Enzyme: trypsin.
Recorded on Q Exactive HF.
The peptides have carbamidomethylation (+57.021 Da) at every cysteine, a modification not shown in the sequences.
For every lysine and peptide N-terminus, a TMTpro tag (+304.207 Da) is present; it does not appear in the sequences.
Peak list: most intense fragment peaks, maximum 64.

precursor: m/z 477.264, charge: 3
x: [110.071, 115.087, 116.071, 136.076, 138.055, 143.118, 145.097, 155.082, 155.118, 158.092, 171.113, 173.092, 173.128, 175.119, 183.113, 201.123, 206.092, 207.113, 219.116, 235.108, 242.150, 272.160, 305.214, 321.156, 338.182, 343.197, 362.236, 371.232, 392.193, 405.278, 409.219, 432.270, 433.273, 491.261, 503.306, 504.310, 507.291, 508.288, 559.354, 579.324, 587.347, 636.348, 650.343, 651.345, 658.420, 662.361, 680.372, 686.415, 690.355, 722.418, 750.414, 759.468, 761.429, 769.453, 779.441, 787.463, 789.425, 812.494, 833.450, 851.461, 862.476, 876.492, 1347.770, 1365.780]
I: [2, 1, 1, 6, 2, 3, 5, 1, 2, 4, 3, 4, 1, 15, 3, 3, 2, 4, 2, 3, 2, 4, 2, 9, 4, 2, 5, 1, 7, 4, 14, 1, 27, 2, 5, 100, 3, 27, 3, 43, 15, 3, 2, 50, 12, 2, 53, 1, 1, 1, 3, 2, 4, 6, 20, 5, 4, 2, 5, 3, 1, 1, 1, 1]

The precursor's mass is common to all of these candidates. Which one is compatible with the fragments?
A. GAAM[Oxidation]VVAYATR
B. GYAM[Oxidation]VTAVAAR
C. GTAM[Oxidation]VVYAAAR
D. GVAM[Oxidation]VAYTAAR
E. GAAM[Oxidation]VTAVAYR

Selected: E, GAAM[Oxidation]VTAVAYR. Looking at matched b and y ions, we get 8 for A, 2 for B, 2 for C, 2 for D and 13 for E.

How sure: near certain
Fragment ions: 136.076 (Y immonium), 143.118 (internal-AV-28), 145.097 (internal-TA-28), 155.082 (internal-TA-18), 158.092 (y1-17), 171.113 (internal-AV), 173.092 (internal-TA), 173.128 (internal-VT-28), 175.119 (y1), 183.113 (internal-VT-18), 201.123 (internal-VT), 207.113 (internal-AY-28), 235.108 (internal-AY), 242.150 (internal-AVA), 272.160 (internal-VTA), 305.214 (cleaved tag), 321.156 (y2-17), 338.182 (y2), 343.197 (internal-TAVA), 362.236 (b1), 371.232 (internal-VTAV), 392.193 (y3-17), 405.278 (a2), 409.219 (y3), 433.273 (b2), 491.261 (y4-17), 504.310 (b3), 508.288 (y4), 579.324 (y5), 587.347 (b4-64), 651.345 (b4), 662.361 (y6-18), 680.372 (y6), 686.415 (b5-64), 722.418 (a5), 750.414 (b5), 761.429 (y7-18), 779.441 (y7), 787.463 (b6-64), 833.450 (b6-18), 851.461 (b6), 862.476 (y8-64)